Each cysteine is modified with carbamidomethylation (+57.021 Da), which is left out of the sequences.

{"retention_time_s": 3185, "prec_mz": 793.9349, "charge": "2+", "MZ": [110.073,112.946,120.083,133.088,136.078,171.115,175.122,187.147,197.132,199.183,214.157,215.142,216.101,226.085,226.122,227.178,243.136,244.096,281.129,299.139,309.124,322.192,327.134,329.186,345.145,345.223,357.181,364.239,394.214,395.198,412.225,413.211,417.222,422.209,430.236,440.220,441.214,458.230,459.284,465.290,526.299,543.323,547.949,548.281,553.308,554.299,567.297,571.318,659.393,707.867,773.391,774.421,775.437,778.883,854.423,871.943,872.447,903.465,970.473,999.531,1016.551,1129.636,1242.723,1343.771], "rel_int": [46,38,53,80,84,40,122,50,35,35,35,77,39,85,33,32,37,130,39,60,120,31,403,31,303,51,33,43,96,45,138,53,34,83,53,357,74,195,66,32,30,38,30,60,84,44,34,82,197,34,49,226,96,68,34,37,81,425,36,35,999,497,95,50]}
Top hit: ENTLILEDSINGIR (secure, 99%)
Mods: none; Elemental formula: C67H115N19O25; Calculated monoisotopic mass: 1585.8312 Da; Matched intensity: 70%; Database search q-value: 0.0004; Neutral mass: 1585.855 Da; Residues whose order the peaks leave open: E1-N2, S9-I13
Identified fragments: 175.122 = y1; 659.393 = y6; 774.421 = y7; 903.465 = y8; 1016.551 = y9; 1129.636 = y10; 1242.723 = y11; 1343.771 = y12; 244.096 = b2; 345.145 = b3; 458.230 = b4; 571.318 = b5; 999.531 = y9-NH3; 226.085 = b2-H2O; 327.134 = b3-H2O; 440.220 = b4-H2O; 553.308 = b5-H2O; 216.101 = a2; 430.236 = a4; 543.323 = a5; 171.115 = GI internal; 187.147 = TL-CO internal; 197.132 = TL-H2O internal; 199.183 = LI-CO internal; 215.142 = TL internal; 227.178 = LI internal; 243.136 = LE internal; 329.186 = NTL internal

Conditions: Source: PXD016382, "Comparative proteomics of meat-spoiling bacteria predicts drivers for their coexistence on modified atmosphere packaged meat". Sample details: material: bacterial cells; medium: meat simulation medium; time: exponential growth phase. enzyme=trypsin. Spectra were recorded on Q Exactive HF-X using HCD fragmentation.